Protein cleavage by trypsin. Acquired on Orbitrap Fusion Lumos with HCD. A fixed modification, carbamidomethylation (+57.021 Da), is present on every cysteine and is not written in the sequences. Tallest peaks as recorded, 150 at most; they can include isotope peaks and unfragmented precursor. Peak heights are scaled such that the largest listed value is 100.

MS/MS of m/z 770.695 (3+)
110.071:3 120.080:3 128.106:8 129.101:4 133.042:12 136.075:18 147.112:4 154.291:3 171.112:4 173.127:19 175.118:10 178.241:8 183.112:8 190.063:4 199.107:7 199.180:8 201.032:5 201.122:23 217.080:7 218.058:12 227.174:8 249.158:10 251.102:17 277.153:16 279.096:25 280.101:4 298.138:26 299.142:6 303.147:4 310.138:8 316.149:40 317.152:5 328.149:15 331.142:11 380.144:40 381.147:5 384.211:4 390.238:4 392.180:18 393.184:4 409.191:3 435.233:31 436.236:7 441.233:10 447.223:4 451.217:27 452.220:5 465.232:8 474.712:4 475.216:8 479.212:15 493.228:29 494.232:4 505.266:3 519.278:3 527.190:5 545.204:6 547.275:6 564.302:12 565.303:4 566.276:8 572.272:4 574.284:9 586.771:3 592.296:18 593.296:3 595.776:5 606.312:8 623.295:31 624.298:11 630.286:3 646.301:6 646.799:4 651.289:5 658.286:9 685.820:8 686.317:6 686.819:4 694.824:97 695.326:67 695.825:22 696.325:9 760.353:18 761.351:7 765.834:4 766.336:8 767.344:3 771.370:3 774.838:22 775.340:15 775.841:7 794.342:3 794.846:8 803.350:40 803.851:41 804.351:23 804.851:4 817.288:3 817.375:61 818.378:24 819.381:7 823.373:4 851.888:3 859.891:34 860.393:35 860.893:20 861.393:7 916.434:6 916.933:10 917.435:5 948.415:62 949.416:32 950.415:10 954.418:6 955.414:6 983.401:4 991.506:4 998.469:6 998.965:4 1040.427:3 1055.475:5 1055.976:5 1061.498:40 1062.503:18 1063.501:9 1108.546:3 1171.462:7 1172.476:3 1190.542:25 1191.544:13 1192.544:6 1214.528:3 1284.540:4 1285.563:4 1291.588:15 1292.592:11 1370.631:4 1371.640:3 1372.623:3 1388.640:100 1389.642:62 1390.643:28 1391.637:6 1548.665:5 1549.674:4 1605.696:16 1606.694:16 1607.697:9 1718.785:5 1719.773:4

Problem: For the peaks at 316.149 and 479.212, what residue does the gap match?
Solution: Gap 163.063: tyrosine (Y), residue mass 163.063.

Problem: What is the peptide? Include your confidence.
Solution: VTDYLIGCPTEIMGHGMPYR
Estimated confidence: 99%

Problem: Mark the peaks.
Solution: 1388.640 y(12), 694.824 y(12)^2, 695.326 y(12)^2 13C, 948.415 y(8), 1389.642 y(12) 13C, 817.375 y(7), 803.851 y(14)^2 13C, 316.149 b(3), 803.350 y(14)^2, 1061.498 y(9), 380.144 int TDY, 860.393 y(15)^2 13C, 859.891 y(15)^2, 949.416 y(8) 13C, 623.295 y(5), 435.233 y(3), 493.228 int TDYL, 1390.643 y(12) 13C2, 451.217 a(4), 298.138 b(3)-18, 1190.542 y(10), 279.096 int DY, 818.378 y(7) 13C, 804.351 y(14)^2 13C2, 201.122 b(2), 695.825 y(12)^2 13C2, 774.838 y(13)^2, 860.893 y(15)^2 13C2, 173.127 a(2), 392.180 int DYL, 136.075 immonium Y, 592.296 b(5), 1062.503 y(9) 13C, 760.353 y(6), 251.102 int DY-28, 1606.694 y(14) 13C, 277.153 int YL, 1605.696 y(14), 1291.588 y(11), 479.212 b(4), 775.340 y(13)^2 13C, 328.149 int PTE, 1191.544 y(10) 13C, 133.042 immonium C(cam), 218.058 int GC, 564.302 a(5), 1292.592 y(11) 13C, 331.142 int IGC, 624.298 y(5) 13C, 916.933 y(16)^2 13C, 441.233 int PTEI, 249.158 int YL-28, 950.415 y(8) 13C2, 175.118 y(1), 1063.501 y(9) 13C2, 574.284 b(5)-18, 696.325 y(12)^2 13C3, 1607.697 y(14) 13C2, 685.820 y(12)-18^2, 199.180 int LI-28, 183.112 b(2)-18, 566.276 y(4), 227.174 int LI, 310.138 int PTE-18, 775.841 y(13)^2 13C2, 199.107 int PT, 819.381 y(7) 13C2, 861.393 y(15)^2 13C3, 761.351 y(6) 13C, 436.236 y(3) 13C, 217.080 int TD, 1192.544 y(10) 13C2, 916.434 y(16)^2, 1391.637 y(12) 13C3, 646.301 y(11)^2, 686.317 y(12)-18^2 13C, 299.142 b(3)-18 13C, 381.147 int TDY 13C, 1548.665 y(13), 317.152 b(3) 13C, 1718.785 y(15), 595.776 y(10)^2, 917.435 y(16)^2 13C2, 1055.475 y(18)^2, 452.220 a(4) 13C, 1055.976 y(18)^2 13C, 565.303 a(5) 13C, 804.851 y(14)^2 13C3, 646.799 y(11)^2 13C, 686.819 y(12)-18^2 13C2, 390.238 int YLI, 494.232 int TDYL 13C, 765.834 y(13)-18^2, 171.112 int IG, 393.184 int DYL 13C, 1719.773 y(15) 13C, 1549.674 y(13) 13C, 572.272 int PTEIM, 190.063 int GC-28, 1370.631 y(12)-18, 474.712 y(8)^2, 280.101 int DY 13C, 593.296 b(5) 13C, 505.266 int DYLI, 1371.640 y(12)-18 13C, 409.191 y(7)^2, 586.771 y(10)-18^2, 794.342 y(14)-18^2, 110.071 immonium H